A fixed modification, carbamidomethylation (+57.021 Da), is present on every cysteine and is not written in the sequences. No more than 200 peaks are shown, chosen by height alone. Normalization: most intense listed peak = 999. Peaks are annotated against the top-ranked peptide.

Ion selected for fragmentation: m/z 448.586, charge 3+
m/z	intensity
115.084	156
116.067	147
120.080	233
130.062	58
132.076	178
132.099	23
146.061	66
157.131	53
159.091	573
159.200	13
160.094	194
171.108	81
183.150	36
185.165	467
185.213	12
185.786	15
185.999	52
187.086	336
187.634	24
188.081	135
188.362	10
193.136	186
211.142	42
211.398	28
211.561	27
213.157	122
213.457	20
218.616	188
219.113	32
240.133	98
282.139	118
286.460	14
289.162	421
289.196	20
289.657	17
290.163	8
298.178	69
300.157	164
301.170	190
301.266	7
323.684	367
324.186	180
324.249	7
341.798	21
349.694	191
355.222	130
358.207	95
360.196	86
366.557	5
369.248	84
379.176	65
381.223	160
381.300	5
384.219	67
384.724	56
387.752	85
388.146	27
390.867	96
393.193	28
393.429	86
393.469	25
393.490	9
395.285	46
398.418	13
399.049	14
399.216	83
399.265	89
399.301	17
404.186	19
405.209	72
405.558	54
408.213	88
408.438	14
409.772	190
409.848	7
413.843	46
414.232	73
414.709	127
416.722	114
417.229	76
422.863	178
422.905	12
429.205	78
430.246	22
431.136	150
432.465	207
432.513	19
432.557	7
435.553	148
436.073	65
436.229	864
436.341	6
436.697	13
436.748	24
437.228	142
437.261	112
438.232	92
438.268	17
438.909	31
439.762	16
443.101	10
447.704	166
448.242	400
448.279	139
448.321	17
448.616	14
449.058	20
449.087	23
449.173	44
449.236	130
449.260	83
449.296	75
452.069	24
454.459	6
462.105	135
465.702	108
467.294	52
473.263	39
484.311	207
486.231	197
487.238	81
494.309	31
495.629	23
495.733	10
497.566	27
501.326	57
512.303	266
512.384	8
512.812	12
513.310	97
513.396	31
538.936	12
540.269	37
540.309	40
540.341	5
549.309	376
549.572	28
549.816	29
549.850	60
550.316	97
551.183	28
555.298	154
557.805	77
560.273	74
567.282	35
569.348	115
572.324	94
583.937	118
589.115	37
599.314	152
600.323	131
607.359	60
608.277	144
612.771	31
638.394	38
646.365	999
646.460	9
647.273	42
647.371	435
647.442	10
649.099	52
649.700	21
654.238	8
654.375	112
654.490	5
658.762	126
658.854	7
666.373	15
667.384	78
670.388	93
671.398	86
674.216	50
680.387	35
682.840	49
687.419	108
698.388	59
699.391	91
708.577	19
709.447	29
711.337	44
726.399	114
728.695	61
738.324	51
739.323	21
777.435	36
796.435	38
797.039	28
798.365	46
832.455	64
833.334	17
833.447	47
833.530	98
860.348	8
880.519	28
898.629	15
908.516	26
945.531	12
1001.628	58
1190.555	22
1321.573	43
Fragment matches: 120.080 imm. F | 159.091 imm. W | 185.165 a2 | 213.157 b2 | 218.616 y4++ | 289.162 y3 | 290.163 y3 iso1 | 323.684 y6++ | 324.186 y6++ iso1 | 358.207 internal PLF | 399.216 b4 | 408.213 y7-NH3++ | 416.722 y7++ | 436.229 y4 | 473.263 y8++ | 484.311 a5 | 486.231 internal GELW | 487.238 internal GELW iso1 | 512.303 b5 | 513.310 b5 iso1 | 549.309 y5 | 646.365 y6 | 647.371 y6 iso1 | 670.388 a6 | 698.388 b6 | 880.519 a8 | 908.516 b8 | 945.531 y8
ID: VLGELWPLFGGR
Estimated probability: 99%
Could also be: -
Modified residues: none; Formula: C65H98N16O15; Bonds covered: 7 of 11; Protein's organism: Homo sapiens; Observed mass: 1342.736 Da; Order not fixed by the main ion series: V1-L2, G3-E4, G10-R12

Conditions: In terms of species, the sample is from Homo sapiens. Experimental condition: strain: HepaRG; material: differentiated HepaRG cells; genotype: vector control. The protease used was trypsin. The instrument in this experiment was 6550 iFunnel Q-TOF LC/MS.